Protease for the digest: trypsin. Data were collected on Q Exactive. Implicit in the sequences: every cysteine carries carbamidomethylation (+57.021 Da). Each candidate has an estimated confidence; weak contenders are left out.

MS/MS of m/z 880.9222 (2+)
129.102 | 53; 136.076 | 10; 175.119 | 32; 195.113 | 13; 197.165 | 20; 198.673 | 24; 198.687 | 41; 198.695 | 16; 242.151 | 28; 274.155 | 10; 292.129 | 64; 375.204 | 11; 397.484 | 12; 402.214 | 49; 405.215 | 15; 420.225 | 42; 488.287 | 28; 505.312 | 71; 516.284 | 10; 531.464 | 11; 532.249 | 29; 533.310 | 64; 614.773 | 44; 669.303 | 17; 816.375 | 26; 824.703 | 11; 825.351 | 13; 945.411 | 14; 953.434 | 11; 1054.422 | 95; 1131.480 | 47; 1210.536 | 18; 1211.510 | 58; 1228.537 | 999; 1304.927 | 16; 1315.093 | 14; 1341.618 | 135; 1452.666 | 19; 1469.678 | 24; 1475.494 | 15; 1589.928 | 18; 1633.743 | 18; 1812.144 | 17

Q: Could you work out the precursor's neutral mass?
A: Computed: 1759.830 Da. Method: (m/z − 1.00728) × 2.

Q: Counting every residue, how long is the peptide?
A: Number of residues: 14.

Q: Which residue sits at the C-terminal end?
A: Arginine, symbol R.

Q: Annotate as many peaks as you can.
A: y_1 = 175.119, y_4 = 532.249, y_5 = 669.303, y_6 = 816.375, y_7 = 945.411, y_9 = 1131.480, y_10 = 1228.537, y_10++ = 614.773, y_11 = 1341.618, y_12 = 1469.678, b_3 = 420.225, b_4 = 533.310, y_10-NH3 = 1211.510, b_2-H2O = 274.155, b_3-H2O = 402.214, b_4-NH3 = 516.284, a_4 = 505.312, int. QI = 242.151, int. YQ = 292.129, int. YQI = 405.215, imm Y = 136.076

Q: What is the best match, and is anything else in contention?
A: KYQIPGEEFHQNDR
Match confidence: 99%

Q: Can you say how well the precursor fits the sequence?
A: The error is +1.2 ppm, given a calculated m/z of 880.9212.

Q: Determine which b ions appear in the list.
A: b3 and b4.

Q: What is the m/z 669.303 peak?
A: m/z 669.303 is identified as y_5, representing the last 5 residues (HQNDR), charge 1+.

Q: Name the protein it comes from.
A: Transcription termination/antitermination protein NusA (nusA, A0A0B7GWF1, Treponema phagedenis), residues 162 to 175.